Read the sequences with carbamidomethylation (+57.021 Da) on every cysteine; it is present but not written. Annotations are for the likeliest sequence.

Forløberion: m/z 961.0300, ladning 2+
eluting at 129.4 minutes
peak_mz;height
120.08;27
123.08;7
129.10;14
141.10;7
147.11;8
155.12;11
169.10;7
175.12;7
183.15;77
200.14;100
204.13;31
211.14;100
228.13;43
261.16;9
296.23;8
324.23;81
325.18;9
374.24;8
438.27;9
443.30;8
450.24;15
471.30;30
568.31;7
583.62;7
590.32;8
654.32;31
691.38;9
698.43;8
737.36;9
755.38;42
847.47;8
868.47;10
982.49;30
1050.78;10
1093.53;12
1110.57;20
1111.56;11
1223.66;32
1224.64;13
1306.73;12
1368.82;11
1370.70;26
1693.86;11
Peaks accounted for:
- 147.11: y1
- 204.13: y2
- 450.24: y4
- 654.32: y6
- 755.38: y7
- 868.47: y8
- 982.49: y9
- 1110.57: y10
- 1223.66: y11
- 1370.70: y12
- 847.47: y15²⁺
- 228.13: b2
- 325.18: b3
- 438.27: b4
- 698.43: b6
- 129.10: y1-H2O
- 691.38: y7-CH4SO
- 737.36: y7-H2O
- 1093.53: y10-NH3
- 1306.73: b12-H2O
- 200.14: a2
- 183.15: int IP-CO
- 211.14: int IP
- 261.16: int LF
- 324.23: int IPL
- 471.30: int PLLF
- 120.08: F immonium
Candidate peptides:
1. NIPLLFLQNITGFM(+15.99)VGK: very high
Mods: oxidation on M14; Formula: C90H145N21O23S; Monoisotopic mass: 1920.0543 Da; Mass error: -4.6 ppm; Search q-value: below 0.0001; Order not shown by the fragments: N1-I2, G12-F13, M14-V15

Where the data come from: The sample was taken from Rattus norvegicus. The study asks how sympathetic neurons affect cardiomyocyte network dynamics and conduction, using neonatal rat cardiomyocyte monocultures and sympathetic stellate neuron–cardiomyocyte co-cultures. Label-free proteomics compared co-cultures with myocyte monocultures. Only the co-culture runs are in this set. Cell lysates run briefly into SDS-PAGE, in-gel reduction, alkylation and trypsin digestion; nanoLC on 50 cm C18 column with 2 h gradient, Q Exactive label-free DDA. Digested with trypsin. For these measurements the instrument was Q Exactive.